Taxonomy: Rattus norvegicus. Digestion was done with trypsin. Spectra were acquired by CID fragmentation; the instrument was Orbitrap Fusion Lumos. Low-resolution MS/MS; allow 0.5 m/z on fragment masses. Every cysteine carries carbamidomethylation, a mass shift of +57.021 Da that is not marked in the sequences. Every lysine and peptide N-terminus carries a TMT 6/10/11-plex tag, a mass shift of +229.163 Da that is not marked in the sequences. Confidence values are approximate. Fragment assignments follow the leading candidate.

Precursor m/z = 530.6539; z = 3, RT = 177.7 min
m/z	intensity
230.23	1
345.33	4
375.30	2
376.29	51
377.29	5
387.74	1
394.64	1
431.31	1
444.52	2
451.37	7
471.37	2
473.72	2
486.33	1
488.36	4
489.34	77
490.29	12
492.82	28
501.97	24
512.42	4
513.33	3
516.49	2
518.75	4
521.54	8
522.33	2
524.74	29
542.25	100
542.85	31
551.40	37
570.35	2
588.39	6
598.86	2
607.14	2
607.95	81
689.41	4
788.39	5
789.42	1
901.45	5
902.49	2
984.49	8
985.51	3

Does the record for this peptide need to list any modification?
No, nothing to report.

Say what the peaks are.
ion	m/z
y1	376.29
y2	489.34
y3	588.39
y4	689.41
y4^2	345.33
b5	788.39
b6	901.45
b6^2	451.37
b7^2	501.97
b8^2	551.40
b9^2	607.95
b7-H2O	984.49
b7-H2O^2	492.82
b9-H2O^2	598.86
b3-H2O or b8-H2O^2	542.25
precursor-H2O^3	524.74
y1+i	377.29
y2+i	490.29
b5+i	789.42
b6+i	902.49

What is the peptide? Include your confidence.
QSDDILTVLK
Estimated confidence: 0.90

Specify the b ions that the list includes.
b5, b6, b7, b8 and b9.